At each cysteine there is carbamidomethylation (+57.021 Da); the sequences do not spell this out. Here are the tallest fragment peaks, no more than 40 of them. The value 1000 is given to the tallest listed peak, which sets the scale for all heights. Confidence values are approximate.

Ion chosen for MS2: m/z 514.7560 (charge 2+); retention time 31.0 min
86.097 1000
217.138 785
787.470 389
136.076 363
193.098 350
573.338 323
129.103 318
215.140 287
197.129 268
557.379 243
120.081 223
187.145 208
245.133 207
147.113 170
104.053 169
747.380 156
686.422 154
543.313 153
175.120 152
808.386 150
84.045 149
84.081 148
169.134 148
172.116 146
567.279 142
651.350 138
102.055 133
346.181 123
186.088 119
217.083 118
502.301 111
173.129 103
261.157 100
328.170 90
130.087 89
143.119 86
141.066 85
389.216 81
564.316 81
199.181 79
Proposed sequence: ANYIADFSK (prob. 90%)
Modifications: none
Monoisotopic mass: 1027.4975 Da
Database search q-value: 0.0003
Order not fixed by the main ion series: A1-N2, Y3-I4, A5-S8
Identified fragments:
86.097 1000 (L/I immonium)
217.138 785 (none)
787.470 389 (none)
136.076 363 (Y immonium)
193.098 350 (none)
573.338 323 (none)
129.103 318 (y(1)-H2O)
215.140 287 (none)
197.129 268 (none)
557.379 243 (none)
120.081 223 (F immonium)
187.145 208 (none)
245.133 207 (none)
147.113 170 (y(1))
104.053 169 (none)
747.380 156 (none)
686.422 154 (none)
543.313 153 (none)
175.120 152 (none)
808.386 150 (none)
84.045 149 (none)
84.081 148 (K-NH3 immonium)
169.134 148 (none)
172.116 146 (none)
567.279 142 (y(5))
651.350 138 (none)
102.055 133 (none)
346.181 123 (none)
186.088 119 (b(2))
217.083 118 (none)
502.301 111 (none)
173.129 103 (none)
261.157 100 (none)
328.170 90 (none)
130.087 89 (y(1)-NH3)
143.119 86 (none)
141.066 85 (none)
389.216 81 (none)
564.316 81 (none)
199.181 79 (none)

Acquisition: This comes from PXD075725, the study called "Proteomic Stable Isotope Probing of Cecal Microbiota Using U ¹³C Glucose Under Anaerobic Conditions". Recorded for this sample: organism: mouse cecal microbiota; treatment: 100% U-13C glucose labelling; medium: deoxygenated M9 medium with 0.3 g/L sodium thioglycolate; setting: anaerobic incubation. Cleaved with trypsin. Instrument used: Orbitrap Fusion Lumos. Fragmentation used: HCD.